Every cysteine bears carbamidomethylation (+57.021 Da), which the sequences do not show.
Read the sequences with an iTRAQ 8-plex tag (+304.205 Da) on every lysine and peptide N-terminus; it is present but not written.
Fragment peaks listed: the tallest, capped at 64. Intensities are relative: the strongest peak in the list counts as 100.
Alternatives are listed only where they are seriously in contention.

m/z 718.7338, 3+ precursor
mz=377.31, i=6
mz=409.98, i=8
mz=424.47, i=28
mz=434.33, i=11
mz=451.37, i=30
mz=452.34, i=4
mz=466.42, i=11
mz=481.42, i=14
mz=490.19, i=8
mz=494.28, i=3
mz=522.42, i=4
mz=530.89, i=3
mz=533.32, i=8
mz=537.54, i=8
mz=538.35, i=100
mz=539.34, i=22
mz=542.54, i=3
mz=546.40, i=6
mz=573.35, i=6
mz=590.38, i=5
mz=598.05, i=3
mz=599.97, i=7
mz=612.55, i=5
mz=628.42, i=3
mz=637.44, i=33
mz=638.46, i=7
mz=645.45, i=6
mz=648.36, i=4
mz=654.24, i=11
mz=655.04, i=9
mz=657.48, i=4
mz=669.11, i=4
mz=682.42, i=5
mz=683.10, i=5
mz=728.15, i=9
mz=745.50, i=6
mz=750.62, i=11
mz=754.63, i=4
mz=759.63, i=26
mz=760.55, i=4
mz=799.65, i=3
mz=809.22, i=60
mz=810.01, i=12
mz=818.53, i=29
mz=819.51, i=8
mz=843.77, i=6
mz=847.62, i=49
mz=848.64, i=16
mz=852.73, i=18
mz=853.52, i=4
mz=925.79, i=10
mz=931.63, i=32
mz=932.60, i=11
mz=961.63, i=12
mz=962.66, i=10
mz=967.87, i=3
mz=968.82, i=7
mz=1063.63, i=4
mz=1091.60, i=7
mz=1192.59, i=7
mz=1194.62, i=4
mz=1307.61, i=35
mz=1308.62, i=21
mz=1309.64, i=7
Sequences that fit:
#1 EVGEVLCTDPLVSK (prob. 0.99)
Mods: only the fixed ones
Calculated mass: 2153.1863 Da
Mass error: -3.1 ppm
Matched intensity: 77%
Protein match: Succinate-semialdehyde dehydrogenase, mitochondrial (Aldh5a1, P51650)
Location: 254-267
Annotation:
ion	m/z
y1+	451.37
y2+	538.35
y3+	637.44
y4+	750.62
y5+	847.62
y5++	424.47
y6+	962.66
y7+	1063.63
y8++	612.55
y9++	669.11
b1+	434.33
b2+	533.32
b3+	590.38
b5+	818.53
b6+	931.63
b6++	466.42
b7+	1091.60
b7++	546.40
b8+	1192.59
b9+	1307.61
b9++	654.24
b11++	759.63
b12++	809.22
b9-H2O++	645.45
b13++ or y13-NH3++	852.73
y1+ 13C	452.34
y2+ 13C	539.34
y3+ 13C	638.46
b5+ 13C	819.51
y5+ 13C	848.64
b6+ 13C	932.60
b9+ 13C	1308.62

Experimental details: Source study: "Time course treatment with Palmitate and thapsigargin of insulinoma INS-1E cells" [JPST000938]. Sample from Rattus rattus. Recorded for this sample: material: INS-1E insulinoma cells; strain: INS-1E. The digestion used trypsin. Spectra were recorded on LTQ Orbitrap Velos using CID fragmentation. Expect fragment mass errors of up to 0.5 m/z.